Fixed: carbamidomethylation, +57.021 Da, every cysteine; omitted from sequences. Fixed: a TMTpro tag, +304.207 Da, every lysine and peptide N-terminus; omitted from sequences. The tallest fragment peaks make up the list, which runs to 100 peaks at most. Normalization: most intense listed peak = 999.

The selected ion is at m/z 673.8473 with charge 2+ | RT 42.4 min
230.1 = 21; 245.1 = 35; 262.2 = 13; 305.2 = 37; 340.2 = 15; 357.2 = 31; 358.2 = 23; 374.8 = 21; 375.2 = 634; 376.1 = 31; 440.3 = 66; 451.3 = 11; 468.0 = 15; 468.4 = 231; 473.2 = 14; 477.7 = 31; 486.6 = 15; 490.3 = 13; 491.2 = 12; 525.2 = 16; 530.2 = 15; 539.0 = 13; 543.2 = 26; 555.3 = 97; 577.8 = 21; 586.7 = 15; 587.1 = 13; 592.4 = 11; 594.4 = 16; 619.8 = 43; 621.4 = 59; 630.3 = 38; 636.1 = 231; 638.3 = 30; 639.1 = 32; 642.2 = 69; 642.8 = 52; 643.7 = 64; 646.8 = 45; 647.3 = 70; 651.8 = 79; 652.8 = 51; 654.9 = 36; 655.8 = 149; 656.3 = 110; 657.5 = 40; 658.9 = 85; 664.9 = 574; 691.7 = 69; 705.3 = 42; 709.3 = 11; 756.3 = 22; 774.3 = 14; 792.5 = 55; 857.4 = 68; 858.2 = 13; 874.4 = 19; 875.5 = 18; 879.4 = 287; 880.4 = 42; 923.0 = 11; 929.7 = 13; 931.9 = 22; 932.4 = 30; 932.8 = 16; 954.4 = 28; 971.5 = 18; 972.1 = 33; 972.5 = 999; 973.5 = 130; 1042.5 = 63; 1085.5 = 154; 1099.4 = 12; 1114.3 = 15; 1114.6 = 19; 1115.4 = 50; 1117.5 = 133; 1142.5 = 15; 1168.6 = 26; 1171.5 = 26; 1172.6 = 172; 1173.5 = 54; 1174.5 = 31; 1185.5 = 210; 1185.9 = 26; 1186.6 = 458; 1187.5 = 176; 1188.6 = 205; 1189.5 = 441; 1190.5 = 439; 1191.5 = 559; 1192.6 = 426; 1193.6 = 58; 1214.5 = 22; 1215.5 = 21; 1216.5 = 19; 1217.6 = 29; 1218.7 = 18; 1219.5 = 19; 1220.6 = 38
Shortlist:
1. YSSGGTDLSR	very strong, 99%
PTMs: only the fixed ones; Share of listed intensity explained: 41%; Cleavages seen: 8 of 9; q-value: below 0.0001; From protein: DUF3073 domain-containing protein (KY5_3885, A0A291QBQ9); Organism: Streptomyces formicae; Neutral mass: 1345.680 Da
Annotated peaks:
ion	m/z
y2-NH3	245.1
y2	262.2
y3-H2O	357.2
y3	375.2
y3 isotope	376.1
b1	468.4
b2	555.3
y6-H2O	630.3
b3	642.2
parent-H2O++	664.9
y7	705.3
b5	756.3
y8	792.5
b6	857.4
b6 isotope	858.2
y9	879.4
y9 isotope	880.4
b7-H2O	954.4
b7	972.5
b7 isotope	973.5
b8	1085.5
b9	1172.6
b9 isotope	1173.5

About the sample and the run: Material from Streptomyces formicae was analysed. Sample details: material: whole-cell biomass; medium: SFM agar; time: 5 days growth. Cleavage enzyme: trypsin. MS2 spectra: CID, acquired on Orbitrap Eclipse. Low-resolution MS/MS; allow 0.5 m/z on fragment masses.